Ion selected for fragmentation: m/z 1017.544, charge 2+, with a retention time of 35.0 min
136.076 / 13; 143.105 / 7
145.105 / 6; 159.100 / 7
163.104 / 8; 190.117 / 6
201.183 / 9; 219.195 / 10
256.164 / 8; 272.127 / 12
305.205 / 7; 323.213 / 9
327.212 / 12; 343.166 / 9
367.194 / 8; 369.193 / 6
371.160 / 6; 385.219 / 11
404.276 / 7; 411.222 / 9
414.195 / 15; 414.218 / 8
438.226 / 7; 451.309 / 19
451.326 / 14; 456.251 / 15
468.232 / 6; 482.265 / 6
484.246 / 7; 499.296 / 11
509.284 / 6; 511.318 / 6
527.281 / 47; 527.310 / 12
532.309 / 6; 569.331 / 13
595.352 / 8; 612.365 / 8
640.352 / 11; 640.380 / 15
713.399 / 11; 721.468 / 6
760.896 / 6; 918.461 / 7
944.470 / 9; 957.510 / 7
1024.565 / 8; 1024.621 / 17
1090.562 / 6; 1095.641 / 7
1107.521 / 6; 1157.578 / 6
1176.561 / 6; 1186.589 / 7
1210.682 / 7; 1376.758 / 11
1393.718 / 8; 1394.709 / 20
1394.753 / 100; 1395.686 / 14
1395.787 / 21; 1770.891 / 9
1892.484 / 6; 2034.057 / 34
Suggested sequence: EAALAAIPSDAPTIFDK[iTRAQ8plex] - 99%
Matched intensity: 45%
Precursor neutral mass: 2033.073 Da
Residues whose order the peaks leave open: E1-A3, P8-S9, P12-I14, F15-D16
Ions assigned: [(451.326, "y1 +K[iTRAQ8plex]"), (713.399, "y3 +FD"), (1024.621, "y6 +PTI"), (1095.641, "y7 +A"), (1210.682, "y8 +D"), (1394.753, "y10 +PS"), (272.127, "b3 +EAA"), (385.219, "b4 +L"), (456.251, "b5 +A"), (527.281, "b6 +A"), (640.380, "b7 +I"), (640.352, "y9-H2O++"), (1376.758, "y10-H2O"), (367.194, "b4-H2O"), (438.226, "b5-H2O"), (509.284, "b6-H2O"), (499.296, "a6"), (256.164, "int AAL"), (327.212, "int AALA"), (371.160, "int PSDA")]

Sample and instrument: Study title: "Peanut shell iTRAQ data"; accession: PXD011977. organism=Arachis hypogaea. Conditions of this sample: run type: fraction series; material: shell; extract: high-pH reversed-phase peptide fraction; itraq channels: mixed treatment conditions. The proteins were cleaved with trypsin. The spectra were recorded on TripleTOF 5600.